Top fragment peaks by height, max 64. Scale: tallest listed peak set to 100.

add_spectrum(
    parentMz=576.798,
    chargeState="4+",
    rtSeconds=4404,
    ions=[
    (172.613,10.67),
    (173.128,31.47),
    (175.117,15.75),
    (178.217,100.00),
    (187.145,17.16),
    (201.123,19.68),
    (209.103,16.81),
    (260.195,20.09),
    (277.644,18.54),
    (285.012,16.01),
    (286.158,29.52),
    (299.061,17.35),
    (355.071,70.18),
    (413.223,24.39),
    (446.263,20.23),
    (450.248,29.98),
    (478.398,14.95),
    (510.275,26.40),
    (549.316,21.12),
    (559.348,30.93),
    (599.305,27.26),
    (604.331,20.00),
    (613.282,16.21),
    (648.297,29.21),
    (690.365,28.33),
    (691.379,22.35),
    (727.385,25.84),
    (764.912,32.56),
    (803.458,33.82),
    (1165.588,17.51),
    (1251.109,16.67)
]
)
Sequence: RAQGWQGLK[GG]EYDQALADLK
ID confidence: 0.90
Mods: a diglycine remnant of ubiquitin on K9; Explained intensity: 17%; Cleavages seen: 6 of 18; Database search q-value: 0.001; Protein's organism: Homo sapiens
Marked peaks:
ion	m/z
y2	260.195
b4	413.223
y4	446.263
y5	559.348
b5	599.305
y10	1165.588

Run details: In terms of species, the sample is from Homo sapiens. Experimental condition: strain: HEK293T; material: cells; genotype: mysterin RING finger mutant (H4014N) overexpression; extract: K-ε-GG ubiquitin remnant peptide enrichment. For digestion, trypsin was used. The instrument was Orbitrap Fusion Lumos, and the fragmentation method was HCD.